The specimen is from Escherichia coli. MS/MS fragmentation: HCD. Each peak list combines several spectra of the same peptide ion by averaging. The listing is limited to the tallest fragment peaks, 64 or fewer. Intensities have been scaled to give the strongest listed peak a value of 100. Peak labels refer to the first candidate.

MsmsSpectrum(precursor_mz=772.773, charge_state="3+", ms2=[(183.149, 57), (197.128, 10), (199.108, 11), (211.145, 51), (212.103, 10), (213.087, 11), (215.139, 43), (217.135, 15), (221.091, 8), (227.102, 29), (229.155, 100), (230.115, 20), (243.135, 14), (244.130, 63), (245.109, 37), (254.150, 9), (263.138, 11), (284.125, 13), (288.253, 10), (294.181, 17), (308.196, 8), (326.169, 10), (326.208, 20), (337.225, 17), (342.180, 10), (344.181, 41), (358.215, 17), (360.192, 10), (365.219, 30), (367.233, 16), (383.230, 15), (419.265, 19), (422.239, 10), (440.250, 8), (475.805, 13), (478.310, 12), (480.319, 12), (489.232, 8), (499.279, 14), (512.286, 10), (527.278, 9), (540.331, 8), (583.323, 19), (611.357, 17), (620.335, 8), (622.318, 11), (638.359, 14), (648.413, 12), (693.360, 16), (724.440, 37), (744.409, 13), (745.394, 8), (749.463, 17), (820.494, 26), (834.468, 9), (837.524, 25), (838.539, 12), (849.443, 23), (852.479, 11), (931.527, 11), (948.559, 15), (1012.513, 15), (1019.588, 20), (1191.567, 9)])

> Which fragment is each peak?
183.149  a2
211.145  b2
212.103  int ATG-H2O
230.115  int ATG
254.150  int PGV
294.181  y2
358.215  b3
365.219  y3
367.233  int PGVL
480.319  int PGVLI
512.286  b5
611.357  b6
648.413  y6
724.440  b7
749.463  y7
820.494  y8
837.524  b8
838.539  b8 isotope
931.527  y18^2+
948.559  y9
1019.588  y10

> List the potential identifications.
PIFPGVLILEAM[+15.9949]AQATGILAFK, very strong

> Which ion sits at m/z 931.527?
The identity of the m/z 931.527 peak is y18^2+: the last 18 residues (GVLILEAMAQATGILAFK), charge 2+.